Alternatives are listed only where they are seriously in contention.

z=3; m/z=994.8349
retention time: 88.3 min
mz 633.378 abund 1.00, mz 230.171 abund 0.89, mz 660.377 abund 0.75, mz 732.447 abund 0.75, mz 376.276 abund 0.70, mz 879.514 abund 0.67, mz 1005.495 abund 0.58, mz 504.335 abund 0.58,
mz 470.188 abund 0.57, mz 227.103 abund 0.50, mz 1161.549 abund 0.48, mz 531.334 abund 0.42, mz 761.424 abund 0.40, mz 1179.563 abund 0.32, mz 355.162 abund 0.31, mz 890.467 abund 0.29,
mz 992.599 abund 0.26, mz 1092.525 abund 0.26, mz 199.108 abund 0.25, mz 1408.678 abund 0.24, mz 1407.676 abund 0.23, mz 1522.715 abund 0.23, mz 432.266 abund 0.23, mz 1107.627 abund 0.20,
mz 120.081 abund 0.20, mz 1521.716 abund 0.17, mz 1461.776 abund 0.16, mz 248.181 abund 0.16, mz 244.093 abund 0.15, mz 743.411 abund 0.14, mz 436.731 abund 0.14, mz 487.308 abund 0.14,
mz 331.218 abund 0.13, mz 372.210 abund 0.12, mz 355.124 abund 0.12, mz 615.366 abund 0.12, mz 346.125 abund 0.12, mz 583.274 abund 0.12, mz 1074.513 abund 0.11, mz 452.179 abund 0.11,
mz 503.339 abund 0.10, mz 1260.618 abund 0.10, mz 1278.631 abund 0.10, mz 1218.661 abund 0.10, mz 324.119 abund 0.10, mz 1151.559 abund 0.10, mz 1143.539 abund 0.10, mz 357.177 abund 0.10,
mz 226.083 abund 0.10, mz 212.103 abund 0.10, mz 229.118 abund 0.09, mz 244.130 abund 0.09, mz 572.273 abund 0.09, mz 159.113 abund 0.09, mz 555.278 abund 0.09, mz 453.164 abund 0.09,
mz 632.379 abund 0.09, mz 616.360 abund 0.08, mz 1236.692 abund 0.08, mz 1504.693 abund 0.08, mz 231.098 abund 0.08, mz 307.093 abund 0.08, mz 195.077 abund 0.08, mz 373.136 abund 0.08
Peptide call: (tmt)-TTVETEDSSVENPEQDLFVEQK(tmt) - 0.99
Mods: a TMT 6/10/11-plex tag on the N-terminus and a TMT 6/10/11-plex tag on K22 | Formula: C122[13C]8H206N28[15N]2O49 | Monoisotopic mass: 2981.4759 Da | Intensity explained: 90% | Bond coverage: 19 of 21 | Species: Homo sapiens | Neutral mass: 2981.483 Da | Residues whose order the peaks leave open: P13-Q15
Fragment ions:
imm. F	120.081
int(PE-CO)	199.108
int(NP)	212.103
int(EN-H2O)	226.083
int(PE)	227.103
int(VE)	229.118
whole tag	230.171
int(ET)	231.098
int(EN)	244.093
b1	331.218
int(TED)	346.125
int(EQD-H2O)	355.124
int(PEQ)	355.162
int(QDL)	357.177
int(EQD)	373.136
y1	376.276
b2	432.266
int(ENPE)	470.188
y2-NH3	487.308
a3	503.339
y2	504.335
b3	531.334
int(PEQDL)	583.274
y3-H2O	615.366
a4	632.379
y3	633.378
b4	660.377
y4	732.447
b5-H2O	743.411
b5	761.424
y5	879.514
b6	890.467
y6	992.599
b7	1005.495
b8-H2O	1074.513
b8	1092.525
y7	1107.627
a9	1151.559
b9-H2O	1161.549
b9	1179.563
y8-NH3	1218.661
b10-H2O	1260.618
b10	1278.631
b11	1407.676
b11 isotope	1408.678
y10	1461.776
b12-NH3	1504.693
b12	1521.716
b12 isotope	1522.715

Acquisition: Organism(s): Homo sapiens. Digestion: trypsin. Note that the data were acquired on LTQ Orbitrap with HCD fragmentation.